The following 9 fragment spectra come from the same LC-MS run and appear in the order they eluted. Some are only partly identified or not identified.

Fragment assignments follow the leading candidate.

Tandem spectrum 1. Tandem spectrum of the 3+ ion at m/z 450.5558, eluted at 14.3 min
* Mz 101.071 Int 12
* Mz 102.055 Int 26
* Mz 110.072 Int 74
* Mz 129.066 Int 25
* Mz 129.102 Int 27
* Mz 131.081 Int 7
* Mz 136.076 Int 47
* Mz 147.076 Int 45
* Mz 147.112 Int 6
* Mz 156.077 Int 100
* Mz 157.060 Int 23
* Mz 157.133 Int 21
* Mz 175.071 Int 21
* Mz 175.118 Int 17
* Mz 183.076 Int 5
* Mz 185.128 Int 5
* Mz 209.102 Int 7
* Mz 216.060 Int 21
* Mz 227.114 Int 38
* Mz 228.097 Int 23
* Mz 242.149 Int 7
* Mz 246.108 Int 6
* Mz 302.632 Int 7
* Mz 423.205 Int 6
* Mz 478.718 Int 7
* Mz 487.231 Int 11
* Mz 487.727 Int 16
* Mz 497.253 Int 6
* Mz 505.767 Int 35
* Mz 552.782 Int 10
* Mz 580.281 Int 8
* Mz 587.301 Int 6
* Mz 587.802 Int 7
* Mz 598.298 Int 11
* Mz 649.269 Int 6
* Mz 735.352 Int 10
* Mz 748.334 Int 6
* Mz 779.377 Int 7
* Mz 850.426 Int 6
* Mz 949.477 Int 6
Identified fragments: -
Leading candidate: no reliable match
Precursor neutral mass: 1348.646 Da

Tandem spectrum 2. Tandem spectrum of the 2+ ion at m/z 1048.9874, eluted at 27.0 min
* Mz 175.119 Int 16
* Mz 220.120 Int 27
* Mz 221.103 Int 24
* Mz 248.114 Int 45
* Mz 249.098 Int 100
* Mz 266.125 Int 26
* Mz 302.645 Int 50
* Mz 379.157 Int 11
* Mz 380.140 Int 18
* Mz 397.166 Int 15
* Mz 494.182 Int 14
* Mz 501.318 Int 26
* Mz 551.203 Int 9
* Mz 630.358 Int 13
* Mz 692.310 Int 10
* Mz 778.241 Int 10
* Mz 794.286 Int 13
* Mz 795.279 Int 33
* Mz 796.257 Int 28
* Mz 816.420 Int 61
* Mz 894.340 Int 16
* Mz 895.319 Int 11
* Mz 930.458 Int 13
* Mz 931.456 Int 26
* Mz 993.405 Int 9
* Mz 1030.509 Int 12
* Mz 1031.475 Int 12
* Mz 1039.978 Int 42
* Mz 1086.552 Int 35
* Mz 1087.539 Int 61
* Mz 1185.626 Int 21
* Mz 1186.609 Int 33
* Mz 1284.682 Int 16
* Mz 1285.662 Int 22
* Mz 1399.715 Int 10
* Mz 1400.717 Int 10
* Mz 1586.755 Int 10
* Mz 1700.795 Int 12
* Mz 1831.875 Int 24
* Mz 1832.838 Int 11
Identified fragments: -
Leading candidate: unassigned
Precursor neutral mass: 2095.960 Da

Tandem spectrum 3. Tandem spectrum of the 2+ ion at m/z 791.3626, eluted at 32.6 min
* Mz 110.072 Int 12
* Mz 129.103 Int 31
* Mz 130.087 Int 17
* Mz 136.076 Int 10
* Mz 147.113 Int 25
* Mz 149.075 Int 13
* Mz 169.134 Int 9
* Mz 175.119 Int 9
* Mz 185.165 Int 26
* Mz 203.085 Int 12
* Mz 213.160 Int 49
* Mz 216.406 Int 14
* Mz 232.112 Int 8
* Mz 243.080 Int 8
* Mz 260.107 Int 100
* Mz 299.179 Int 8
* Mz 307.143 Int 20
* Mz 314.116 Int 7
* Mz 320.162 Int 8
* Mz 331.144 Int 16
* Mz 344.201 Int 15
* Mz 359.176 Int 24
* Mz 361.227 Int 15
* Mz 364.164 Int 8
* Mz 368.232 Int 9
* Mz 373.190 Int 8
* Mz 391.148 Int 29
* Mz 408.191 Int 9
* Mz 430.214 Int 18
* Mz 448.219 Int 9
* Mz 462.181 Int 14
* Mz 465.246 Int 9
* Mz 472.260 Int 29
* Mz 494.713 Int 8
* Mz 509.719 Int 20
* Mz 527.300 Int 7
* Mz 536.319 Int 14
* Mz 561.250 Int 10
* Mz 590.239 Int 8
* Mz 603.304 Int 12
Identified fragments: -
Leading candidate: unknown
Precursor neutral mass: 1580.711 Da

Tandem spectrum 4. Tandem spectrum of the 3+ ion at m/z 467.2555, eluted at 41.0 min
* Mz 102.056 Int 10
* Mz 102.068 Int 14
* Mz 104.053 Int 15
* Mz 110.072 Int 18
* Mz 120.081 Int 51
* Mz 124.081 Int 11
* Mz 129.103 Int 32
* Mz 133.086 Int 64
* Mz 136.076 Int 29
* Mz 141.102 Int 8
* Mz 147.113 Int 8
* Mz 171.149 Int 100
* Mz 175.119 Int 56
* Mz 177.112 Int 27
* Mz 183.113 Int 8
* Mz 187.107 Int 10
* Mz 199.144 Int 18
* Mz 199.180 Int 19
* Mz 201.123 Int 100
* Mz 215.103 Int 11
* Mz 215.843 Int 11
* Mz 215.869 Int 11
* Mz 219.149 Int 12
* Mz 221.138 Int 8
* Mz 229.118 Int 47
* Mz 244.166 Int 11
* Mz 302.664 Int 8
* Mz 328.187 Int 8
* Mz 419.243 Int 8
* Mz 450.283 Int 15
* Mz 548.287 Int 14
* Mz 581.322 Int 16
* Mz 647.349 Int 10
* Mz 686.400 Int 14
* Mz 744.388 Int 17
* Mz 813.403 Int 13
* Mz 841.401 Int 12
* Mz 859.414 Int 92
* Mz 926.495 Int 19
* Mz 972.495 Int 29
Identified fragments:
147.113: y1 +K
450.283: y3 +FR
581.322: y4 +M
744.388: y5 +Y
201.123: b2 +VT
129.103: y1-H2O
183.113: b2-H2O
104.053: immonium M
120.081: immonium F
136.076: immonium Y
Leading candidate: VTLAVDGYMFRK
Match probability: 65%
Also possible: none of these, 35%
Precursor neutral mass: 1398.745 Da

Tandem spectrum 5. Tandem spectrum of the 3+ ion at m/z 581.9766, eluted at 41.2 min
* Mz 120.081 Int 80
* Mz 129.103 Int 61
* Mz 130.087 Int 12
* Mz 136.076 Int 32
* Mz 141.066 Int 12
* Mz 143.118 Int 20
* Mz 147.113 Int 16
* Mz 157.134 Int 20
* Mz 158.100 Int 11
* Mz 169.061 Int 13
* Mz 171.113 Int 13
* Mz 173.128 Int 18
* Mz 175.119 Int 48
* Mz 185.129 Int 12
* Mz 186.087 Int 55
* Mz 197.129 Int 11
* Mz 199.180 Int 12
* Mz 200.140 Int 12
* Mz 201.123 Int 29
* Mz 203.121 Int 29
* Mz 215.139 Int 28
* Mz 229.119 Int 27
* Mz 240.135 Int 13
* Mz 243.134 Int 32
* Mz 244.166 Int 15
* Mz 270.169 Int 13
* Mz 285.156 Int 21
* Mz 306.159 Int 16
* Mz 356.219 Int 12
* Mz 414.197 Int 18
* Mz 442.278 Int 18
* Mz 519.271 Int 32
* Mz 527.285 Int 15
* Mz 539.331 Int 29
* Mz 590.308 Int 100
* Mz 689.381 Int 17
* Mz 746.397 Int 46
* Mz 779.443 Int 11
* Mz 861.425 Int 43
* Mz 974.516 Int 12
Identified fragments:
175.119: y1 +R
306.159: y2 +M
203.121: y3++ +V
519.271: y4 +N
590.308: y5 +A
689.381: y6 +V
746.397: y7 +G
861.425: y8 +D
974.516: y9 +I
186.087: b2 +AN
285.156: b3 +V
414.197: b4 +E
527.285: b5 +I
169.061: b2-NH3
143.118: internal-VA-CO
171.113: internal-VA
201.123: internal-VE-CO
215.139: internal-EI-CO
229.119: internal-VE
243.134: internal-EI
356.219: internal-EIL
Leading candidate: ANVEILEIDGVANVMR via the M+1 peak
Match probability: 90%
Precursor neutral mass: 1742.908 Da (M+1 peak)

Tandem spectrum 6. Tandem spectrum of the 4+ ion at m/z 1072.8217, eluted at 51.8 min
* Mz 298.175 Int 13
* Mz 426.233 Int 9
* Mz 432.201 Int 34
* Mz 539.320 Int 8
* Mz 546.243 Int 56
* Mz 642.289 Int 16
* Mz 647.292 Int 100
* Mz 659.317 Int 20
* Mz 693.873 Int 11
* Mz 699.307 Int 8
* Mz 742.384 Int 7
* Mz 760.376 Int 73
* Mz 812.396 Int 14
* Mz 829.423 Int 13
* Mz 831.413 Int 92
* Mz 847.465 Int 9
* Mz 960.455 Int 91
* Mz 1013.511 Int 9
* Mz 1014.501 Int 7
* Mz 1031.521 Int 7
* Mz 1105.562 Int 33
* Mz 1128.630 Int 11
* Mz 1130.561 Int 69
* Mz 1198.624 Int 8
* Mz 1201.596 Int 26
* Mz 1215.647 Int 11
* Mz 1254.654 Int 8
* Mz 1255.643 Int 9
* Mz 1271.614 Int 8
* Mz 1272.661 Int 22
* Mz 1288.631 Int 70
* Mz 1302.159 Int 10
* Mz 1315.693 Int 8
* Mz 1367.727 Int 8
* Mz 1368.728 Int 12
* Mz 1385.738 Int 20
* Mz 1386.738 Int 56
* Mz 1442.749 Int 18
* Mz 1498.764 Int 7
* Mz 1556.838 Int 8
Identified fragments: -
Leading candidate: no reliable match
Precursor neutral mass: 4287.258 Da

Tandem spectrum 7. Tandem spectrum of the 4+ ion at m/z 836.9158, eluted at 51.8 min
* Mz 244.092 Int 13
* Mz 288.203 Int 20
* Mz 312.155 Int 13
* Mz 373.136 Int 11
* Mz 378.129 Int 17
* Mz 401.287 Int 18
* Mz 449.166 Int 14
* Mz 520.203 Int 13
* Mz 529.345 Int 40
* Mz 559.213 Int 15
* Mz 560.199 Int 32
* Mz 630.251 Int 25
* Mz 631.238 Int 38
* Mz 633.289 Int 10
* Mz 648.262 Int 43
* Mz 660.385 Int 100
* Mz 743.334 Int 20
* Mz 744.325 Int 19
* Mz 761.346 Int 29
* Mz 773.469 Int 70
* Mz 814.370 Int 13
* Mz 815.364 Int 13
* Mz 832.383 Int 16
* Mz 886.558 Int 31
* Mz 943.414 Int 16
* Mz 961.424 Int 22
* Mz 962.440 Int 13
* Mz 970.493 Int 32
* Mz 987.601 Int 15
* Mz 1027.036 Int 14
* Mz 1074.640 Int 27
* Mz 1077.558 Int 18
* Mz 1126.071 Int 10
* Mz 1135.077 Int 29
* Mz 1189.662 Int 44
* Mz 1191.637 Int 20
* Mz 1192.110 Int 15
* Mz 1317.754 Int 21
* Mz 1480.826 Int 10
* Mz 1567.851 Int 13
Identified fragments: -
Leading candidate: unassigned
Precursor neutral mass: 3343.634 Da

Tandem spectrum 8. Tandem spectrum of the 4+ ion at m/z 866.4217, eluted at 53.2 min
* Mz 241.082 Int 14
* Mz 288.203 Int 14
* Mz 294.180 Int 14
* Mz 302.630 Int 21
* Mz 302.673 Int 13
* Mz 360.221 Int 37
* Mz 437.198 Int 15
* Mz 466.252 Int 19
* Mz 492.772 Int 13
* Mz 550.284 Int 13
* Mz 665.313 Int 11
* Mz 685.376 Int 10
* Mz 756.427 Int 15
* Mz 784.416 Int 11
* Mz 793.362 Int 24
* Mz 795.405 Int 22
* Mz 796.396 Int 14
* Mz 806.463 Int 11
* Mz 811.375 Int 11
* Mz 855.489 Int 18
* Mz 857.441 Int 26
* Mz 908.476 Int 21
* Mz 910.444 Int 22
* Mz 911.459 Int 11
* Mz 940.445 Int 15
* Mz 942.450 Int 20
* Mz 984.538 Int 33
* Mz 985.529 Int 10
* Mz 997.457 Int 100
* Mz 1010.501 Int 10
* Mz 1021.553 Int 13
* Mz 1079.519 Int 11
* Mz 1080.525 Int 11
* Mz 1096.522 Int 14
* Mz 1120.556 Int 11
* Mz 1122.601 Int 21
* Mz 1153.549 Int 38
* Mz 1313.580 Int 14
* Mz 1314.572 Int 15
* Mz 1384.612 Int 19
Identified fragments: -
Leading candidate: no peptide assigned
Precursor neutral mass: 3461.658 Da

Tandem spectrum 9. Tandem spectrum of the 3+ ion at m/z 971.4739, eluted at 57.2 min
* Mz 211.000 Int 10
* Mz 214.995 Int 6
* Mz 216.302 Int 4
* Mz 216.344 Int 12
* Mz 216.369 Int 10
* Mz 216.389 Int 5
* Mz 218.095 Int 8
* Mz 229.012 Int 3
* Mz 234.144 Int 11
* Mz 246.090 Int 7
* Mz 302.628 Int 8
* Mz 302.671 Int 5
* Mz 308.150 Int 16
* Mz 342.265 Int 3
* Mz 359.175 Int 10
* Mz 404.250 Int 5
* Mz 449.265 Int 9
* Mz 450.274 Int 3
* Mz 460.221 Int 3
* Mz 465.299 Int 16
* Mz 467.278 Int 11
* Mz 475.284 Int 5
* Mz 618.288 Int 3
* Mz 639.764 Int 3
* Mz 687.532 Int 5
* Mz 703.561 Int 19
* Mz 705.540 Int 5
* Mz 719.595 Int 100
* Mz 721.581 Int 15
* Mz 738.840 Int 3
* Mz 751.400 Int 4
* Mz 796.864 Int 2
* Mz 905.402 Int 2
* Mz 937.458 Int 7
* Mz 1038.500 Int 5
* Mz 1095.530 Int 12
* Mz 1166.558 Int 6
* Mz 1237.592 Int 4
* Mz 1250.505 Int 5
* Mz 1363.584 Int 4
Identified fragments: -
Leading candidate: no peptide assigned
Precursor neutral mass: 2911.400 Da

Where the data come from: Organism(s): Echinococcus multilocularis. Recorded for this sample: material: metacestode vesicle tissue; method: nanoLC C18, Q Exactive, data-dependent label-free. The protein sample was treated with trypsin for digestion. Peptide fragmentation: HCD.